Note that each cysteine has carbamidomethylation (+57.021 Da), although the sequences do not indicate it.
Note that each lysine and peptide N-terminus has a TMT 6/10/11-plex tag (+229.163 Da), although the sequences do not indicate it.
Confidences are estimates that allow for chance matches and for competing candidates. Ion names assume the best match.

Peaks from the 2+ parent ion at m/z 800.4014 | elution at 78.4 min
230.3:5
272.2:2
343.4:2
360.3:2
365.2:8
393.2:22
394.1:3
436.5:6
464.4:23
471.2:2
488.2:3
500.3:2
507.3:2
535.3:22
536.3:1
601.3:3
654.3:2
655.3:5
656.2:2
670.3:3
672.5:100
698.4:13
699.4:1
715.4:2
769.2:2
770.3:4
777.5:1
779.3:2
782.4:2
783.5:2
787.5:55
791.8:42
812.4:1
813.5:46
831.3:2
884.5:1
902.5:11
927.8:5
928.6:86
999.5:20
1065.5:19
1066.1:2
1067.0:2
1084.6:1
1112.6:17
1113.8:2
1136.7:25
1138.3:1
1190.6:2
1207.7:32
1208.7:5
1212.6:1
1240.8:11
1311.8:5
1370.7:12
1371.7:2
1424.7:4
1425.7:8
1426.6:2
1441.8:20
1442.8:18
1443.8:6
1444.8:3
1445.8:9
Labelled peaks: 672.5: y6, 928.6: b6, 787.5: y7, 813.5: b5, 791.8: p-H2O^2, 1207.7: y11, 1136.7: y10, 464.4: b2, 393.2: b1, 535.3: b3, 999.5: b7, 1065.5: y9, 1112.6: b8, 698.4: b4, 902.5: y8, 1240.8: b9, 365.2: a1, 1425.7: b11, 436.5: a2, 1208.7: y11 13C, 1311.8: b10, 655.3: y6-NH3, 394.1: b1 13C, 488.2: y4, 601.3: y5, 670.3: a4, 360.3: y3, 272.2: y2-NH3, 343.4: y3-NH3, 507.3: a3, 1113.8: b8 13C, 656.2: y6-NH3 13C, 1426.6: b11 13C, 699.4: b4 13C, 536.3: b3 13C, 884.5: y8-H2O
Sequence: YAAYDDALQANR
Certainty: secure
PTMs: only the fixed ones
Formula: C67[13C]4H107N18[15N]O23
Theoretical neutral mass: 1598.7892 Da
Precursor mass error: -0.6 ppm
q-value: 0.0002
Residues whose order the peaks leave open: none

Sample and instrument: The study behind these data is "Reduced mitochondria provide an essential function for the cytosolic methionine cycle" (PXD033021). The sample derives from Paratrimastix pyriformis. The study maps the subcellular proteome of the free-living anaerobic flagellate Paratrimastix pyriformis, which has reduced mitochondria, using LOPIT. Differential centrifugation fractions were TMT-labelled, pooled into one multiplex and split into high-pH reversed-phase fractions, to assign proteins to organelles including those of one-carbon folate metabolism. Conditions of this sample: material: cells; tmt channels: differential centrifugation subcellular fractions (LOPIT). Digest: trypsin. The mass spectrometer used was Orbitrap Fusion, with CID as the fragmentation method. Low-resolution MS/MS; allow 0.5 m/z on fragment masses.